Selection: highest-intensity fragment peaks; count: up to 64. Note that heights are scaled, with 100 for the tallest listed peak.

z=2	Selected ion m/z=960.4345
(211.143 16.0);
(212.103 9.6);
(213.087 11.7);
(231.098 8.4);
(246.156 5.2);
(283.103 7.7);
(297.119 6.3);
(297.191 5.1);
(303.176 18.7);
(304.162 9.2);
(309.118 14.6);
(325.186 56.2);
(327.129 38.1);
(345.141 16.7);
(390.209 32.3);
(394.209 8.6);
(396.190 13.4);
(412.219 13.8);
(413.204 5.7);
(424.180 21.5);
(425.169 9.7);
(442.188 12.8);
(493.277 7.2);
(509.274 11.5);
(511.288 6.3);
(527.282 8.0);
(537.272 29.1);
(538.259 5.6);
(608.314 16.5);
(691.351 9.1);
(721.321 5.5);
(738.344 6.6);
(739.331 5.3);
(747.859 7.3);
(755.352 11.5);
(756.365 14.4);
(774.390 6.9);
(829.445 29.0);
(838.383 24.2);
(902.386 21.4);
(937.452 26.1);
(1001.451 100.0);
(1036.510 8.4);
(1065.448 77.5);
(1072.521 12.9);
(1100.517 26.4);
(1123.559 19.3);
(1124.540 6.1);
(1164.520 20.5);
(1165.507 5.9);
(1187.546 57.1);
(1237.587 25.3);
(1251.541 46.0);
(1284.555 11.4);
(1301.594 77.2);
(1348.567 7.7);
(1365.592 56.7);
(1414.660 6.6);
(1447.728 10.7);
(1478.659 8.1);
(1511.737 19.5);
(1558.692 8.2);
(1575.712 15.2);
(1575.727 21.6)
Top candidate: ETNPLNSVYM(ox)M(ox)AFSGAR
Conf.: confident, 99%
PTMs: oxidation on M10 and oxidation on M11
Elemental formula: C81H126N22O28S2
Theoretical neutral mass: 1918.8553 Da
Cleavages seen: 14 of 16
Stretches of unproven order: E1-T2, A16-R17
Ion assignments:
- 1001.451: b_9-NH3
- 1065.448: y_9
- 1301.594: y_12-CH4SO
- 1187.546: y_11-CH4SO
- 1365.592: y_12
- 325.186: int(NPL)
- 1251.541: y_11
- 327.129: b_3-H2O
- 390.209: y_4
- 537.272: y_5
- 1100.517: y_10-CH4SO
- 838.383: b_8-NH3
- 1575.727: y_14
- 424.180: b_4-H2O
- 902.386: y_8
- 1164.520: y_10
- 1511.737: y_14-CH4SO
- 303.176: y_3
- 345.141: b_3
- 608.314: y_6
- 211.143: int(PL)
- 412.219: int(PLNS)
- 442.188: b_4
- 213.087: b_2-H2O
- 755.352: y_7
- 425.169: b_4-NH3
- 212.103: int(NP)
- 691.351: y_7-CH4SO
- 231.098: b_2
- 1558.692: y_14-NH3
- 1478.659: y_13
- 1348.567: y_12-NH3
- 738.344: b_7-H2O
- 511.288: int(PLNSV)
- 1165.507: b_10
- 538.259: b_5-NH3
- 739.331: b_7-NH3
- 246.156: y_2

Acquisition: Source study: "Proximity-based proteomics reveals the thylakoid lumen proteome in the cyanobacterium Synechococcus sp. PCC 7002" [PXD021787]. Species in the dataset: Synechococcus sp. and Picosynechococcus sp. PCC 7002. Sample conditions: strain: PCC 7002; material: cells; medium: A+ medium, 37 °C, continuous light; treatment: biotin-phenol 2.5 mM 30 min then H2O2 10 mM 1 min (APEX2 labelling); extract: streptavidin enrichment of biotinylated proteins, on-bead trypsin digest. Digested with trypsin. MS instrument: Q Exactive HF-X. Charge deconvolution was applied to those fragments whose charge was readable.